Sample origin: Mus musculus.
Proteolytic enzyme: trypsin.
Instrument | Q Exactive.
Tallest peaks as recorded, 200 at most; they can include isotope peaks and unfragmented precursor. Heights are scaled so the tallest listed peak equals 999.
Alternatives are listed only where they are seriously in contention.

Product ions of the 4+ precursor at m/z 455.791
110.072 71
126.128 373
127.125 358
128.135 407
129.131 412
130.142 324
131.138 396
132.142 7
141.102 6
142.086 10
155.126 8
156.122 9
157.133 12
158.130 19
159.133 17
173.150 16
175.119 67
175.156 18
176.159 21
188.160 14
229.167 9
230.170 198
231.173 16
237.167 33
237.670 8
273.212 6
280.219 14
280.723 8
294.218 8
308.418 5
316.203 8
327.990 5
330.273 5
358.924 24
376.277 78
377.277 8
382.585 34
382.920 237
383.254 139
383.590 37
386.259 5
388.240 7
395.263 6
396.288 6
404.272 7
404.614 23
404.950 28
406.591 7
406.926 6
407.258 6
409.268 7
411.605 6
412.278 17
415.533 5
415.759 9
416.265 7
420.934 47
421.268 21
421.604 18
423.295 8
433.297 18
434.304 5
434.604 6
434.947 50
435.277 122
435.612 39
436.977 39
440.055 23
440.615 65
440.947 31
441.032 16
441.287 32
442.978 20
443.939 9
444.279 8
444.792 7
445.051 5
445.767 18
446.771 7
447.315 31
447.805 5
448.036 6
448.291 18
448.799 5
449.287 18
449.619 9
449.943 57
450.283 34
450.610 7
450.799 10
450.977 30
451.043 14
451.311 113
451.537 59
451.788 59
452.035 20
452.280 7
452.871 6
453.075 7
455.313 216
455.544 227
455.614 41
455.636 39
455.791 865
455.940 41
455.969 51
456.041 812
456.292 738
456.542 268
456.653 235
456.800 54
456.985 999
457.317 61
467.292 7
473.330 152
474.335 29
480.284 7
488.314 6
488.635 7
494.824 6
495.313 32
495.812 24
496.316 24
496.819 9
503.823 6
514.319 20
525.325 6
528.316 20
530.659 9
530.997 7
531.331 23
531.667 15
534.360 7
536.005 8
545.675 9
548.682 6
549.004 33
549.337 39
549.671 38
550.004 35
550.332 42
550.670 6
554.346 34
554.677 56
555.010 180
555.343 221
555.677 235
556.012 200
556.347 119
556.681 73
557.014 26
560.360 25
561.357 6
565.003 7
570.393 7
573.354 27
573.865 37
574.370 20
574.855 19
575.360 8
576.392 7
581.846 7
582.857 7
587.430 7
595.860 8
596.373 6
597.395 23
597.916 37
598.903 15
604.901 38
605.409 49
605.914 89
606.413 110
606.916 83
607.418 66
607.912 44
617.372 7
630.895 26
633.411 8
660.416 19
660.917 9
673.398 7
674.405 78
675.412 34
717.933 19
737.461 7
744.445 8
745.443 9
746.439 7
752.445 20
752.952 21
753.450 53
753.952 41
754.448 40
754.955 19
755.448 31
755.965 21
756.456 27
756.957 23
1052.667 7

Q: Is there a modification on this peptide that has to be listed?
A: Yes. To report: a TMT 6/10/11-plex tag on the N-terminus, a TMT 6/10/11-plex tag on K1, a TMT 6/10/11-plex tag on K2 and a TMT 6/10/11-plex tag on K8.

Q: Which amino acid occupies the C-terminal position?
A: Lysine (K)

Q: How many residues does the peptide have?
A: It contains 8 residues.

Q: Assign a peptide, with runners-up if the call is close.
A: [TMT6plex]-K[TMT6plex]K[TMT6plex]SDNSPK[TMT6plex]
Match probability: 0.95

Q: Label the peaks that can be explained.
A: reporter ion (126.128) | reporter ion (127.125) | reporter ion (128.135) | reporter ion (129.131) | reporter ion (130.142) | reporter ion (131.138) | reporter ion iso1 (132.142) | tag ion (230.170) | tag ion iso1 (231.173) | y2²⁺ (237.167) | y2²⁺ iso1 (237.670) | b1²⁺ (294.218) | y1 (376.277) | y1 iso1 (377.277) | b4³⁺ (382.920) | b4³⁺ iso1 (383.254) | b4³⁺ iso2 (383.590) | b5³⁺ (420.934) | b5³⁺ iso1 (421.268) | b5³⁺ iso2 (421.604) | b6³⁺ (449.943) | prec-NH3⁴⁺ (451.537) | prec-NH3⁴⁺ iso1 (451.788) | prec-NH3⁴⁺ iso2 (452.035) | prec⁴⁺ (455.791) | prec⁴⁺ iso1 (456.041) | prec⁴⁺ iso2 (456.292) | prec⁴⁺ iso3 (456.542) | y2 (473.330) | y2 iso1 (474.335) | y3 (560.360) | b1 (587.430) | y7²⁺ (617.372) | b5²⁺ (630.895) | y4 (674.405) | y4 iso1 (675.412)

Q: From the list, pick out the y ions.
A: y1, y2, y3, y4 and y7.

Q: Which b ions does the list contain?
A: b1, b4, b5 and b6.

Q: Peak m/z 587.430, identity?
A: The identity of the m/z 587.430 peak is b1: the first residue (K), charge 1+.

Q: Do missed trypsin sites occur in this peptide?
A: The number of missed sites is 2: after K1 and K2.